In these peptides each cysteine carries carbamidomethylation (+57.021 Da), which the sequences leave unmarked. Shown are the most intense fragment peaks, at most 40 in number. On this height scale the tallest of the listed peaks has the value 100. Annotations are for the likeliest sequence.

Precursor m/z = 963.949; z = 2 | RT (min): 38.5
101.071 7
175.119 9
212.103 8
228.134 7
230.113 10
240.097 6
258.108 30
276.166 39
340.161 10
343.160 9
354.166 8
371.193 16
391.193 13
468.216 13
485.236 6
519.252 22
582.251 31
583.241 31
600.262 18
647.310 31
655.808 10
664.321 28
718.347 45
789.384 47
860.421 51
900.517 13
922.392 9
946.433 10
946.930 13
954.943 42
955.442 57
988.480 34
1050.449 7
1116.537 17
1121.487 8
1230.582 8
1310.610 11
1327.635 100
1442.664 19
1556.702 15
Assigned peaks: 101.071 is a1, 175.119 is y1, 212.103 is int(PN), 228.134 is int(LN), 230.113 is a2, 240.097 is b2-H2O, 258.108 is b2, 276.166 is y2, 340.161 is int(PNQ), 343.160 is int(LND), 354.166 is b3-NH3, 371.193 is b3, 391.193 is y3, 468.216 is int(PNQQ), 485.236 is b4, 519.252 is y4, 582.251 is b5-H2O, 583.241 is b5-NH3, 600.262 is b5, 647.310 is y5, 655.808 is y12-NH3++, 664.321 is y12++, 718.347 is y6, 789.384 is y7, 860.421 is y8, 922.392 is b8-NH3, 954.943 is p-H2O++, 955.442 is p-NH3++, 988.480 is y9, 1050.449 is b9-NH3, 1116.537 is y10, 1121.487 is b10-NH3, 1230.582 is y11, 1310.610 is y12-NH3, 1327.635 is y12, 1442.664 is y13, 1556.702 is y14
Likeliest peptide: QELNDPNQQAAAQQDTR [0.99]
Modified residues: none

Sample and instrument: Proteins were cut into peptides with trypsin. These are HCD spectra acquired on Orbitrap Exploris 480.